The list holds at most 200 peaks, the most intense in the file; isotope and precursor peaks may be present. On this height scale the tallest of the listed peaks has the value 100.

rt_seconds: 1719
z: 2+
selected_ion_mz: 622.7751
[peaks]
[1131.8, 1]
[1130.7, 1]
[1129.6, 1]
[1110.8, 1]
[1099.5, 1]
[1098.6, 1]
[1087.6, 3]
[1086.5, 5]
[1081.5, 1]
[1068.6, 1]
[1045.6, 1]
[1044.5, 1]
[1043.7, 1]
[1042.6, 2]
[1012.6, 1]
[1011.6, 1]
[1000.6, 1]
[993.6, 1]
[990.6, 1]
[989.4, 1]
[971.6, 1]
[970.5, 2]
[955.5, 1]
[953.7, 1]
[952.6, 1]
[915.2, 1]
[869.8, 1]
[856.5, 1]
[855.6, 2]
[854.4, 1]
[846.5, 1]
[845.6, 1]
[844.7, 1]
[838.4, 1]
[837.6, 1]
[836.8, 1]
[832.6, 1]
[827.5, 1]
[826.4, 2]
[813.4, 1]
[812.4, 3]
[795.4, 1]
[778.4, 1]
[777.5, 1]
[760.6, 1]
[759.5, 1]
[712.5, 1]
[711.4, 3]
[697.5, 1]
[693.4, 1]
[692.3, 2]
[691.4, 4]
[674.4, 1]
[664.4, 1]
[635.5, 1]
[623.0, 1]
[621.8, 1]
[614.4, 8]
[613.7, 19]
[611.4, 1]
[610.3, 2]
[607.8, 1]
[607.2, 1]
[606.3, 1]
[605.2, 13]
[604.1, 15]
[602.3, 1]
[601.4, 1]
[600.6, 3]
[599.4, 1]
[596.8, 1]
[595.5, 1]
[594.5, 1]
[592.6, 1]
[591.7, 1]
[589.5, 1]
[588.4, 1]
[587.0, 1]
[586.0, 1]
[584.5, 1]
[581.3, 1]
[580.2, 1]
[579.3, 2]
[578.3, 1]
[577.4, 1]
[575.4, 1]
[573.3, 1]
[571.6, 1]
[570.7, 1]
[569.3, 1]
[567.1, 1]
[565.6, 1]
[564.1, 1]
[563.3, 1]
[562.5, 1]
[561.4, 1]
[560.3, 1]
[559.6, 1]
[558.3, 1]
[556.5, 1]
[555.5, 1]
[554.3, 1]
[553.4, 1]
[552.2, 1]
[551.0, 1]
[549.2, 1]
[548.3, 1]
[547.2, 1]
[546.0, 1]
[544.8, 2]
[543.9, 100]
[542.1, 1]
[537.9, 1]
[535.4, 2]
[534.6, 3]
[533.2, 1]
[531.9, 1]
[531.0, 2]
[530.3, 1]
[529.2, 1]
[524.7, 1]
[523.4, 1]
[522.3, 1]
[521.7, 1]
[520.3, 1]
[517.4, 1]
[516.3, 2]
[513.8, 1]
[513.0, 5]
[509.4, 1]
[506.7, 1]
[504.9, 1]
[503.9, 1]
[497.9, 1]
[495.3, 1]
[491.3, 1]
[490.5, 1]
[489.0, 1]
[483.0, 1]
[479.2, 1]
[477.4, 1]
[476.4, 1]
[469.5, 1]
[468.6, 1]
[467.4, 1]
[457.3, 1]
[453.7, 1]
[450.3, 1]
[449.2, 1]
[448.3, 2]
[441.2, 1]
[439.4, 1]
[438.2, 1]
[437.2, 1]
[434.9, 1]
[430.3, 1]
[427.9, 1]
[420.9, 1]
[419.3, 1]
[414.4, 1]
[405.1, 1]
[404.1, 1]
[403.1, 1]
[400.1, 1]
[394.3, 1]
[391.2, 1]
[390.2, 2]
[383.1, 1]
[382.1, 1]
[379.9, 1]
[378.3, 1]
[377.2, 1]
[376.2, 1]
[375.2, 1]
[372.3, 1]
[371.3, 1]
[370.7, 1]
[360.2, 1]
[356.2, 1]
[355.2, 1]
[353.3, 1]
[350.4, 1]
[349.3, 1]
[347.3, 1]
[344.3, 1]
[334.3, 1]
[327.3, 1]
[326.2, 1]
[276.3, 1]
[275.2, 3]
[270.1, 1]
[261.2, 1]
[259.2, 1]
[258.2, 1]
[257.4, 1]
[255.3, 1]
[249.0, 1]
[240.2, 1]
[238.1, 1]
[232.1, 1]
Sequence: GTPYDTGYDQK
Estimated probability: 0.99
Molecular formula: C54H77N13O21
Calculated mass: 1243.5357 Da
Precursor error: -0.0 ppm
Matched intensity: 46%
Cleavages seen: 3 of 10
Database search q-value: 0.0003
Protein: Oxaloacetate decarboxylase, alpha subunit (SAMN02745229_02299, A0A1M5ZJA4)
Location: 256-266
Annotation:
| m/z | ion |
|---|---|
| 275.2 | y_2 |
| 543.9 | y_9++ |
| 613.7 | precursor-H2O++ |
| 711.4 | y_6 |
| 712.5 | y_6 M+1 |
| 1086.5 | y_9 |
| 1087.6 | y_9 M+1 |

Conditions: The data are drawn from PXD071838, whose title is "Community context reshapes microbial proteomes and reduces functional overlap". The digestion used trypsin. The data were collected using CID fragmentation. Fragment tolerance: 0.5 m/z.